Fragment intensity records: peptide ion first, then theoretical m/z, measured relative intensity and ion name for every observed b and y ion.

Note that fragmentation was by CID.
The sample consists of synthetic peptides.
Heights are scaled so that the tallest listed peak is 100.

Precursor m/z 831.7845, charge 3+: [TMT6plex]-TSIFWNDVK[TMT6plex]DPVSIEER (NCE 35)
304.162	25 y2
331.218	5 b1
415.224	2 y7(2+)
418.250	11 b2
433.204	2 y3
531.334	15 b3
546.288	5 y4
633.320	8 y5
651.367	13 y9(2+)
678.402	21 b4
700.901	100 y10(2+)
732.389	10 y6
758.414	9 y11(2+)
775.443	20 b9(2+)
815.436	9 y12(2+)
864.482	6 b5
881.482	3 b11(2+)
908.476	7 y13(2+)
931.017	11 b12(2+)
944.468	9 y8
974.533	8 b13(2+)
978.525	5 b6
982.010	15 y14(2+)
1031.075	5 b14(2+)
1038.552	5 y15(2+)
1082.068	12 y16(2+)
1093.552	46 b7
1095.596	51 b15(2+)
1160.117	15 b16(2+)
1192.620	6 b8
1301.726	2 y9

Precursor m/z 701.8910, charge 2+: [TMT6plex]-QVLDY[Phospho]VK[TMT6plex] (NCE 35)
358.229	45 b1
376.276	49 y1
457.297	47 b2
473.746	3 y5(2+)
475.344	11 y2
570.381	29 b3
685.408	100 b4
718.374	75 y3
833.401	31 y4
928.438	16 b5
946.485	58 y5
1027.506	32 b6
1045.553	43 y6

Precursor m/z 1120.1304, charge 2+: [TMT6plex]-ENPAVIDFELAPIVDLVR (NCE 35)
359.213	12 b1
387.271	15 y3
473.256	35 b2
502.298	4 y4
570.308	11 b3
601.367	3 y5
641.346	39 b4
714.451	2 y6
740.414	65 b5
811.504	46 y7
853.498	33 b6
882.541	32 y8
968.525	100 b7
995.625	29 y9
1124.667	2 y10
1244.636	25 b9
1271.736	98 y11
1357.720	24 b10
1386.763	49 y12
1428.757	39 b11
1499.847	53 y13
1598.915	14 y14
1638.894	2 b13
1669.952	4 y15
1737.962	2 b14
1767.005	30 y16
1852.989	11 b15
1881.048	9 y17
1966.073	2 b16

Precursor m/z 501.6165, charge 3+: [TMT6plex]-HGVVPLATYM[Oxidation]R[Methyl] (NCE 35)
189.135	7 y1
212.629	1 b2(2+)
262.163	5 b3(2+)
300.644	1 y4(2+)
311.697	27 b4(2+)
336.170	4 y2
360.224	13 b5(2+)
367.229	2 b1
416.766	26 b6(2+)
424.251	3 b2
441.231	100 y7(2+)
452.284	35 b7(2+)
490.765	15 y8(2+)
523.319	19 b3
568.810	2 y10(2+)
584.340	3 b9(2+)
600.281	28 y4
622.387	81 b4
657.858	16 b10(2+)
671.318	18 y5
784.402	3 y6
832.524	2 b6
881.455	15 y7

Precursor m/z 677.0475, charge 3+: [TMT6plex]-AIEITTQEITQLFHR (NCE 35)
230.127	8 y3(2+)
301.207	3 b1
312.178	16 y2
350.698	1 y5(2+)
401.222	10 y6(2+)
414.291	7 b2
457.764	10 y7(2+)
459.246	47 y3
522.285	7 y8(2+)
543.334	44 b3
572.330	38 y4
586.315	9 y9(2+)
636.838	12 y10(2+)
656.418	60 b4
687.362	5 y11(2+)
700.389	35 y5
743.904	2 y12(2+)
757.466	60 b5
801.437	100 y6
808.426	1 y13(2+)
858.513	32 b6
864.968	2 y14(2+)
914.521	52 y7
928.012	38 b14(2+)
986.572	16 b7
1043.563	29 y8
1115.615	35 b8
1171.622	8 y9
1228.699	8 b9
1272.670	3 y10
1329.746	2 b10
1717.957	2 b13

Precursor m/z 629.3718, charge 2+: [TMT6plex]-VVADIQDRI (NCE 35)
288.203	21 y2
329.239	15 b1
428.307	10 b2
499.344	6 b3
531.289	15 y4
563.825	17 b8(2+)
614.371	100 b4
644.373	85 y5
727.455	12 b5
759.400	4 y6
830.437	10 y7
855.514	8 b6
929.505	23 y8
970.541	33 b7

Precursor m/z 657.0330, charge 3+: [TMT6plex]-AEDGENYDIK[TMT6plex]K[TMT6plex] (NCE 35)
301.207	4 b1
367.270	4 y2(2+)
376.276	9 y1
423.812	100 y3(2+)
430.250	6 b2
481.326	7 y4(2+)
545.277	38 b3
562.858	6 y5(2+)
602.298	2 b4
619.879	11 y6(2+)
712.911	40 y8(2+)
731.341	7 b5
733.534	4 y2
770.425	9 y9(2+)
797.412	9 b10(2+)
834.946	6 y10(2+)
845.384	5 b6
846.618	4 y3
961.645	2 y4
1008.447	2 b7
1123.474	28 b8
1124.708	12 y5
1236.558	2 b9

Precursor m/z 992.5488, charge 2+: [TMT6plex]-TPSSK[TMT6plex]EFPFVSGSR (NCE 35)
319.172	2 y3
331.218	22 b1
406.204	10 y4
505.273	8 y5
515.303	3 b3
602.335	3 b4
618.355	8 b7(2+)
652.341	3 y6
666.882	2 b8(2+)
691.885	5 y10(2+)
735.401	8 y11(2+)
740.416	14 b9(2+)
749.394	42 y7
789.950	17 b10(2+)
827.444	100 y13(2+)
833.466	8 b11(2+)
861.977	4 b12(2+)
896.462	70 y8
905.493	26 b13(2+)
959.593	13 b5
1025.505	10 y9
1088.635	50 b6
1235.704	29 b7
1382.763	7 y10
1469.795	6 y11
1479.825	12 b9
1556.827	4 y12
1578.893	9 b10
1653.880	80 y13
1665.925	3 b11
1722.947	1 b12
1809.979	16 b13

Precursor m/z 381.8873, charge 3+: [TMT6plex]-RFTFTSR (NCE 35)
131.579	5 y2(2+)
175.119	30 y1
182.103	3 y3(2+)
193.639	37 b1(2+)
255.637	8 y4(2+)
262.151	28 y2
267.173	6 b2(2+)
306.161	1 y5(2+)
317.697	12 b3(2+)
363.199	100 y3
386.271	5 b1
391.232	10 b4(2+)
441.755	32 b5(2+)
485.271	100 b6(2+)
510.267	70 y4
533.340	2 b2
611.315	16 y5
634.387	1 b3
758.383	8 y6

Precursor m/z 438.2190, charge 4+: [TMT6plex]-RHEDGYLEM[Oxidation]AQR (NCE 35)
175.119	7 y1
187.611	1 y3(2+)
261.129	36 y4(2+)
262.169	4 b2(2+)
303.178	12 y2
325.650	11 y5(2+)
326.690	1 b3(2+)
329.833	6 b6(3+)
367.528	21 b7(3+)
374.215	36 y3
382.192	6 y6(2+)
384.204	3 b4(2+)
386.271	2 b1
410.542	89 b8(3+)
412.714	10 b5(2+)
455.535	1 y11(3+)
459.554	100 b9(3+)
483.233	16 b10(3+)
494.246	83 b6(2+)
521.250	44 y4
523.330	7 b2
525.919	9 b11(3+)
550.788	83 b7(2+)
615.309	65 b8(2+)
650.293	8 y5
688.827	11 b9(2+)

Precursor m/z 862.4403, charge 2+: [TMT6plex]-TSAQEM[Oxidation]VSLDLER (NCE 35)
331.218	1 b1
417.246	8 y3
418.250	2 b2
489.287	2 b3
617.346	2 b4
732.389	2 y6
746.388	4 b5
831.457	100 y7
978.492	1 y8
992.492	2 b7
1307.635	5 b10
1393.663	1 y12
1549.762	2 b12

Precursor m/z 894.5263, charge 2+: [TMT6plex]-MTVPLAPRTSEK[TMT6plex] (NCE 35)
361.211	15 b1
376.276	13 y1
462.258	32 b2
473.780	1 y6(2+)
505.318	3 y2
548.331	2 b8(2+)
561.327	42 b3
592.350	2 y3
614.367	11 y9(2+)
658.380	3 b4
663.901	6 y10(2+)
693.398	7 y4
706.892	17 b11(2+)
714.425	4 y11(2+)
771.464	12 b5
842.501	14 b6
849.499	2 y5
946.552	17 y6
1017.589	9 y7
1095.655	3 b8
1130.673	3 y8
1196.702	2 b9
1227.726	100 y9
1283.734	3 b10
1326.794	13 y10
1412.777	12 b11
1427.842	19 y11

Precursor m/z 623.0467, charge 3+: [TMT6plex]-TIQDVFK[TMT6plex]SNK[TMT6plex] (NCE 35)
331.218	10 b1
376.276	9 y1
444.302	7 b2
467.808	12 y4(2+)
490.319	6 y2
541.342	16 y5(2+)
572.361	9 b3
577.351	19 y3
590.876	100 y6(2+)
645.895	20 b7(2+)
648.390	7 y7(2+)
687.387	68 b4
689.411	10 b8(2+)
712.419	20 y8(2+)
746.432	16 b9(2+)
768.961	30 y9(2+)
786.456	7 b5
933.524	4 b6
934.609	6 y4
1081.677	3 y5

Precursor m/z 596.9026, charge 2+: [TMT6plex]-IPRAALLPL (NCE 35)
229.155	53 y2
334.226	2 b4(2+)
342.239	5 y3
343.254	26 b1
369.745	8 b5(2+)
426.287	32 b6(2+)
482.829	100 b7(2+)
531.355	50 b8(2+)
738.482	4 b5
850.551	70 y8
851.566	52 b6
964.651	95 b7